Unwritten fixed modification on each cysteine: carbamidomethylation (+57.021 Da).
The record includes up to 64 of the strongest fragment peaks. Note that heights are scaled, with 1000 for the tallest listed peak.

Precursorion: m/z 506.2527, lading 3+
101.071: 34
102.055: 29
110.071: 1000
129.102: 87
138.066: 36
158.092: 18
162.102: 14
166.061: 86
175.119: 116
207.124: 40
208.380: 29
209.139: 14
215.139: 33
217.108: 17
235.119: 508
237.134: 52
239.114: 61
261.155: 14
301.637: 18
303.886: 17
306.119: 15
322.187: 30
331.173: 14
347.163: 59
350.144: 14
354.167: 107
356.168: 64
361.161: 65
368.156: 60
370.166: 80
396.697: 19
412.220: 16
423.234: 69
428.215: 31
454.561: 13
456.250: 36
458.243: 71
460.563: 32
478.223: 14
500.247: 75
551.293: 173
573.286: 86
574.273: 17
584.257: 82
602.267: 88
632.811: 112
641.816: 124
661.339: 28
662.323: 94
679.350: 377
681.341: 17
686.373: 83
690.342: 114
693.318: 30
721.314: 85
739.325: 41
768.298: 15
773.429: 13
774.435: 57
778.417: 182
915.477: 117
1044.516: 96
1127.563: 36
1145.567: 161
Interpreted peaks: Q immonium = 101.071 | E immonium = 102.055 | H immonium = 110.071 | y1-NH3+ = 158.092 | y1+ = 175.119 | a2+ = 207.124 | int HV-CO = 209.139 | b2-H2O+ = 217.108 | b2+ = 235.119 | int HV = 237.134 | int HT = 239.114 | b5++ = 301.637 | y2+ = 322.187 | y5-H2O++ = 331.173 | int HTE-H2O = 350.144 | b3-H2O+ = 354.167 | b6-H2O++ = 361.161 | int HTE = 368.156 | b6++ = 370.166 | y3+ = 423.234 | y10+++ = 428.215 | y7++ = 458.243 | y11+++ = 460.563 | prec-H2O+++ = 500.247 | y4+ = 551.293 | y9++ = 573.286 | a5+ = 574.273 | b5-H2O+ = 584.257 | b5+ = 602.267 | y10-H2O++ = 632.811 | y10++ = 641.816 | y5-H2O+ = 661.339 | y5-NH3+ = 662.323 | y5+ = 679.350 | y11-H2O++ = 681.341 | y11++ = 690.342 | b6-H2O+ = 721.314 | b6+ = 739.325 | y6+ = 778.417 | y7+ = 915.477 | y8+ = 1044.516 | y9-H2O+ = 1127.563 | y9+ = 1145.567
Sequences that fit:
1. HPHTEHVQQTFR (0.99)
PTMs: none; Theoretical neutral mass: 1515.7331 Da; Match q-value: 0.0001; Protein match: Heat shock protein beta-7 (HSPB7, Q9UBY9); Position in protein: 154-165; Protein's organism: Homo sapiens; Measured neutral mass: 1515.736 Da; Order taken from the database: none

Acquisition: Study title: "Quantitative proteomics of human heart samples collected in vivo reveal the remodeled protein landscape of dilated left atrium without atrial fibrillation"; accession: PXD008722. Sample source (organism): Homo sapiens. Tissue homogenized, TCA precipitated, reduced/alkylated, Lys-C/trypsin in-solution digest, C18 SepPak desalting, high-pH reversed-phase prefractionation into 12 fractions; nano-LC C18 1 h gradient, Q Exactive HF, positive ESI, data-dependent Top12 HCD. Sample details: material: right atrium biopsy; clinical group: mitral valve regurgitation; fraction: 4. The proteins had been digested by trypsin. The spectra were recorded with HCD fragmentation.